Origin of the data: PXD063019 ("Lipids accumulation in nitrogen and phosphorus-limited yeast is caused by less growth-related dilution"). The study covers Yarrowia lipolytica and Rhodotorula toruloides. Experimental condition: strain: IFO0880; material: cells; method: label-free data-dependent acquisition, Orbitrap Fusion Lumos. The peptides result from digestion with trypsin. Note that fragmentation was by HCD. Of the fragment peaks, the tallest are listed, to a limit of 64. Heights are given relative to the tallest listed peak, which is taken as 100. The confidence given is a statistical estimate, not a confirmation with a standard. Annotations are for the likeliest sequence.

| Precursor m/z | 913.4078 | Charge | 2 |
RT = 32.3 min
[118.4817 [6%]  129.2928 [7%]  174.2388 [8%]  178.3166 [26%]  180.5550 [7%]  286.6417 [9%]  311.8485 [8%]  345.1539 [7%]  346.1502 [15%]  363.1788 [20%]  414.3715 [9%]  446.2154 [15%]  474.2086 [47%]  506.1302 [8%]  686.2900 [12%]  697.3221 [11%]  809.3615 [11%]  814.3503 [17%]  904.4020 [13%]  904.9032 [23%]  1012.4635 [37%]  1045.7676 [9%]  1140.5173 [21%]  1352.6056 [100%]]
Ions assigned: 346.1502 b3, 363.1788 int PHQ, 446.2154 a4, 474.2086 b4, 686.2900 b6, 697.3221 y7, 809.3615 y15^2+, 814.3503 b7, 904.4020 precursor-H2O^2+, 904.9032 precursor-NH3^2+, 1012.4635 y10, 1140.5173 y11, 1352.6056 y13
Assignment: (pyro)-QPHQPDQPAFSSSSSSR
Probability correct: 0.90
Next best: none close
Chemical formula: C76H112N24O29 | Monoisotopic mass: 1824.8027 Da | Error: -0.9 ppm | Cleavages seen: 6 of 16 | Measured neutral mass: 1824.801 Da